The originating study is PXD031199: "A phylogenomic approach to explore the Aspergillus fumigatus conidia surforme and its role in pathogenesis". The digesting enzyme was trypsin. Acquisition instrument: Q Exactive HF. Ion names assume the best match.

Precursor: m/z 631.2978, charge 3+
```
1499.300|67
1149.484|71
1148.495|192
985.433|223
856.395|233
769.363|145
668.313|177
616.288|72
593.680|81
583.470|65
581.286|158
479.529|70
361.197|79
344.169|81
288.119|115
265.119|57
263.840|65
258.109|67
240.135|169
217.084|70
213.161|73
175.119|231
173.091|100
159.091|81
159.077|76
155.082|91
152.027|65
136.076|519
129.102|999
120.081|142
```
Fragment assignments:
ion	m/z
y1 +R	175.119
y2 +W	361.197
y4 +GY	581.286
y5 +S	668.313
y6 +T	769.363
y7 +S	856.395
y8 +E	985.433
y9 +Y	1148.495
b6	616.288
y2-NH3	344.169
int TA-H2O	155.082
int TA	173.091
int ADA	258.109
int TAD	288.119
immonium Y	136.076
immonium W	159.091
Rank 1: KTADAEKYESTSGYWR - 0.99
Modifications: none
Molecular formula: C83H122N22O29
Bonds covered: 9 of 15
Source protein: Alpha-1,2-mannosidase family protein, putative (AFUA_1G10790, Q4WT26)
Precursor neutral mass: 1890.872 Da